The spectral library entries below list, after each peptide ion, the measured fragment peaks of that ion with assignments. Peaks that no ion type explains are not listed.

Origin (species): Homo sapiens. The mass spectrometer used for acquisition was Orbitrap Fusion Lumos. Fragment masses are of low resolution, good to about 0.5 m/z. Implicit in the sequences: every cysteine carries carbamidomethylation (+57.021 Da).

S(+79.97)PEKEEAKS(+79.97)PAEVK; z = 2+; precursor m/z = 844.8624
129.12 / 14 <y1-H2O>
147.09 / 6 <y1>
228.17 / 2 <y2-H2O>
246.19 / 14 <y2>
296.16 / 17 <b3-H3PO4>
357.26 / 4 <y3-H2O>
375.20 / 4 <y3>
394.13 / 2 <b3>
424.30 / 4 <b4-H3PO4>
543.36 / 22 <y5>
544.34 / 6 <y5+i>
553.36 / 4 <b5-H3PO4>
599.60 / 11 <y11-H3PO4(2+)>
612.43 / 12 <y6-H3PO4>
613.42 / 5 <y6-H3PO4+i>
648.57 / 10 <y11(2+)>
651.22 / 2 <b5>
673.69 / 10 <b12-H3PO4(2+)>
682.37 / 5 <b6-H3PO4>
710.42 / 5 <y6>
711.33 / 2 <y6+i>
712.53 / 12 <y13-H3PO4(2+)>
740.47 / 3 <y7-H3PO4>
753.27 / 4 <b7-H3PO4>
796.12 / 100 <precursor-H3PO4(2+)>
811.49 / 2 <y8-H3PO4>
851.40 / 2 <b7>
881.54 / 4 <b8-H3PO4>
909.57 / 3 <y8>
940.51 / 2 <y9-H3PO4>
1038.58 / 2 <y9>
1069.66 / 4 <y10-H3PO4>
1070.62 / 3 <y10-H3PO4+i>
1149.62 / 2 <y10-H2O>
1197.75 / 4 <y11-H3PO4>
P(correct): 99%